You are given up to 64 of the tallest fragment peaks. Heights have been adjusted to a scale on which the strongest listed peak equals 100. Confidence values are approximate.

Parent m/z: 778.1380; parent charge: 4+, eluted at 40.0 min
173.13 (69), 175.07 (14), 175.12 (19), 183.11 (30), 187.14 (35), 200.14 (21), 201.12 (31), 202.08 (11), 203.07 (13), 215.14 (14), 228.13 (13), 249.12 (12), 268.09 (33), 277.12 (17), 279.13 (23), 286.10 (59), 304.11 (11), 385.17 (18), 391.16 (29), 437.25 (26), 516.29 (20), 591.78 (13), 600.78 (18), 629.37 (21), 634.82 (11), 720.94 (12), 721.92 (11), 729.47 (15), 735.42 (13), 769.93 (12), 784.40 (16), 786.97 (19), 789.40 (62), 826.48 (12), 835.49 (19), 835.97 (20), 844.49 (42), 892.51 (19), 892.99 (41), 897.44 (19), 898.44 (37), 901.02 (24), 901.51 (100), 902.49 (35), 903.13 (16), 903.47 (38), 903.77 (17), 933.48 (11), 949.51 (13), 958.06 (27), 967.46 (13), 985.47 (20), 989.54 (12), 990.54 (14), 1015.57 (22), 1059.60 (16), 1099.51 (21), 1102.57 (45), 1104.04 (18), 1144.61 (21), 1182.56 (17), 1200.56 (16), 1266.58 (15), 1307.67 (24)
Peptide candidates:
#1 DSTVFENLPNKADQDKYELLC[Carbamidomethyl]LNNIR - 99%
PTMs: carbamidomethylation on C21; Molecular formula: C134H213N37O46S; Calculated monoisotopic mass: 3108.5186 Da; Intensity explained: 35%; Backbone bonds with an ion: 13 of 25; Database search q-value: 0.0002; Protein match: Lactotransferrin (LTF, M3YUR9); Position in protein: 232-257
Fragment assignments: 175.12 y1 +R | 516.29 y4 +NNI | 629.37 y5 +L | 789.40 y6 +C[Carbamidomethyl] | 902.49 y7 +L | 1015.57 y8 +L | 1144.61 y9 +E | 1307.67 y10 +Y | 897.44 y14²⁺ | 1102.57 y18²⁺ | 903.13 y22³⁺ | 203.07 b2 +DS | 304.11 b3 +T | 286.10 b3-H2O | 385.17 b4-H2O | 985.47 b9-H2O | 1099.51 b10-H2O | 175.07 a2 | 391.16 FEN internal | 903.47 y22³⁺+i

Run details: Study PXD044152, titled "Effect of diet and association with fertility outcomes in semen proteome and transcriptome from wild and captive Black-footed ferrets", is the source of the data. In terms of species, the sample is from Mustela nigripes. The sample: material: semen (pooled by diet group); method: C18 nanoLC 60 min, Orbitrap Exploris 480, data-dependent acquisition. The proteins had been digested by trypsin.